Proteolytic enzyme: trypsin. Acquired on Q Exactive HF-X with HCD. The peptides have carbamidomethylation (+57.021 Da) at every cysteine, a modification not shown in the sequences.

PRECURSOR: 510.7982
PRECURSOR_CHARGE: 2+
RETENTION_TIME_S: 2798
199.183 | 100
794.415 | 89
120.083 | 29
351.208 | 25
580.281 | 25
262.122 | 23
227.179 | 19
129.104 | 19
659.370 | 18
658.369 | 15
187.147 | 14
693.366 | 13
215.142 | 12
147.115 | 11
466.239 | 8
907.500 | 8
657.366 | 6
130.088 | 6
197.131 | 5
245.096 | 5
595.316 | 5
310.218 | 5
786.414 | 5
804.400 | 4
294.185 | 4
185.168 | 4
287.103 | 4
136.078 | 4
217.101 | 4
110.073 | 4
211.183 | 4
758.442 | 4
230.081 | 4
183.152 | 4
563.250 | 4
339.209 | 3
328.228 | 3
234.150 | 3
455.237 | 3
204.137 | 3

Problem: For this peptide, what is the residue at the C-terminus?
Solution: Lysine, K.

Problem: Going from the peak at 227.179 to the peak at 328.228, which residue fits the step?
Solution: Gap 101.049: threonine (T), residue mass 101.048.

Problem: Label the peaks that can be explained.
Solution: imm. F 120.083; y1-H2O 129.104; y1-NH3 130.088; y1 147.115; internal IT-CO 187.147; internal IT-H2O 197.131; a2 199.183; internal IT 215.142; b2 227.179; internal ND 230.081; internal NDG 287.103; y2 294.185; b3-H2O 310.218; b3 328.228; y3 351.208; y4 466.239; y5-NH3 563.250; y5 580.281; y6 693.366; y7 794.415; y8 907.500

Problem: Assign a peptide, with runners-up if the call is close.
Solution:
- LITINDGFK - 99%

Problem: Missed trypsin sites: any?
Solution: None.

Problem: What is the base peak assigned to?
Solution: The ion a2 gives the peak at m/z 199.183; it corresponds to the first 2 residues (LI), charge 1+, minus CO.

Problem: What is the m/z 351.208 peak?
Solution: What appears at m/z 351.208 is y3, namely the last 3 residues (GFK), charge 1+.

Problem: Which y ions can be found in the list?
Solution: y1, y2, y3, y4, y5, y6, y7 and y8.